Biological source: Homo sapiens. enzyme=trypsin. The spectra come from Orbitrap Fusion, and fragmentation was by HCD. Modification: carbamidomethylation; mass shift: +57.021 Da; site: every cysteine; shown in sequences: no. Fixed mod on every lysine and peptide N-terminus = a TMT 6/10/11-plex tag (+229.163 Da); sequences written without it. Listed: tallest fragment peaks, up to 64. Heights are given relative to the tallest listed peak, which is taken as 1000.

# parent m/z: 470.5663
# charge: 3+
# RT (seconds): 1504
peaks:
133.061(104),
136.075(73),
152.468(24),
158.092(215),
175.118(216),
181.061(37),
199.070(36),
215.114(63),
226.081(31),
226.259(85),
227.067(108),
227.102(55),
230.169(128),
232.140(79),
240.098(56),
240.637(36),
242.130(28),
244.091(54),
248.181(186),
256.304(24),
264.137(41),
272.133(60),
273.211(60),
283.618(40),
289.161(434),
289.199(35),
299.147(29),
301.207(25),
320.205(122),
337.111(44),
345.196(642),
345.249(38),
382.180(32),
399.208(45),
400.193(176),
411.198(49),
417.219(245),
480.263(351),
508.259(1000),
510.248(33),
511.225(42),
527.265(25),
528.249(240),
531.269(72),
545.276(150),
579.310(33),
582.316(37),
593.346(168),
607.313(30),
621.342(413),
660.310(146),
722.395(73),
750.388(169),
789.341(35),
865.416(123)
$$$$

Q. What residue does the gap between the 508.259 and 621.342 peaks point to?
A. They sit 113.083 apart, and that matches leucine or isoleucine (L/I) (residue mass 113.084).

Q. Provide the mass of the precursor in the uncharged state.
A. The m/z less the proton mass (1.00728), all multiplied by 3, is 1408.677 Da.

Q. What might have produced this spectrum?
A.
1) DYLEDQQGGR	99%

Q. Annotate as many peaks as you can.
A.
  508.259 b2
  345.196 b1
  289.161 y3
  621.342 b3
  480.263 a2
  417.219 y4
  528.249 y5-NH3
  175.118 y1
  158.092 y1-NH3
  400.193 y4-NH3
  750.388 b4
  593.346 a3
  545.276 y5
  660.310 y6
  230.169 whole tag
  865.416 b5
  232.140 y2
  722.395 a4
  136.075 Y immonium
  215.114 y2-NH3
  272.133 y3-NH3
  244.091 internal-DQ
  399.208 y4-H2O
  789.341 y7

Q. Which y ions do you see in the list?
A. y1, y2, y3, y4, y5, y6 and y7.

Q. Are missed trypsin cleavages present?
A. No missed cleavages.

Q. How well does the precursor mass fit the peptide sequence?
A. m/z calculated: 470.5668. Resulting error: -1.1 ppm.